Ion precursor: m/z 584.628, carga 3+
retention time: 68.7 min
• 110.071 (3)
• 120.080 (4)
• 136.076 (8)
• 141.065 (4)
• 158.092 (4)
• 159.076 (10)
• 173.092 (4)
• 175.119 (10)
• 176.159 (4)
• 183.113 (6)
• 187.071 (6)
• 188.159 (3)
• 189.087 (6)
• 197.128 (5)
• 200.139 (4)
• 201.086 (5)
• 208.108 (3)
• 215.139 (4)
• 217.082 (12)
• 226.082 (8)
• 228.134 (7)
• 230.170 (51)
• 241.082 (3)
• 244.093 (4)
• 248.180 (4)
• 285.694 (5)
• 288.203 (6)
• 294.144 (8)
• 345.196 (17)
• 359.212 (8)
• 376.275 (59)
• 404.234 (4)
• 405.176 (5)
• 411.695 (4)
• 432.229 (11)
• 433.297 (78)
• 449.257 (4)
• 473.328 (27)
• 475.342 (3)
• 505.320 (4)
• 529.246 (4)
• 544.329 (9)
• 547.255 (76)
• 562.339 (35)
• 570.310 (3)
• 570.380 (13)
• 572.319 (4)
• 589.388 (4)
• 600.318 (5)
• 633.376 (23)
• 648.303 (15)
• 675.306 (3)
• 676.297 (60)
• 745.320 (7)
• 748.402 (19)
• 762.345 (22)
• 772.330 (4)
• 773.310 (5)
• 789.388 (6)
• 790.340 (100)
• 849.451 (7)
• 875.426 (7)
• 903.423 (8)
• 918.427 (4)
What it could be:
* (tmt)-DSDENLTDAEGK(tmt), 99%
Mods: a TMT 6/10/11-plex tag on the N-terminus and a TMT 6/10/11-plex tag on K12
Elemental formula: C66[13C]8H120N16[15N]2O30
Theoretical neutral mass: 1750.8627 Da
Protein match: Cell division cycle-associated protein 2 (CDCA2, Q69YH5)
Taxon: Homo sapiens
Neutral mass: 1750.862 Da
What each peak is:
159.076,int(DA-CO)
173.092,int(AE-CO)
187.071,int(DA)
189.087,int(TD-CO)
197.128,int(LT-H2O)
200.139,int(NL-CO)
201.086,int(AE)
215.139,int(LT)
217.082,int(TD)
226.082,int(EN-H2O)
228.134,int(NL)
230.170,whole tag
244.093,int(EN)
345.196,b_1
376.275,y_1
404.234,a_2
432.229,b_2
433.297,y_2
529.246,b_3-H2O
544.329,y_3-H2O
547.255,b_3
562.339,y_3
633.376,y_4
648.303,a_4
676.297,b_4
748.402,y_5
762.345,a_5
772.330,b_5-H2O
773.310,b_5-NH3
790.340,b_5
849.451,y_6
875.426,a_6
903.423,b_6

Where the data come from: Source species: Homo sapiens. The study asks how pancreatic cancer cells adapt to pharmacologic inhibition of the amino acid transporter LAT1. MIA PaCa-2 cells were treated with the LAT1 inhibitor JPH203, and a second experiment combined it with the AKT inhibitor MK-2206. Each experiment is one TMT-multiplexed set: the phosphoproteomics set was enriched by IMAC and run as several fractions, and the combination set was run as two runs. The proteins had been digested by trypsin. The instrument used was Q Exactive.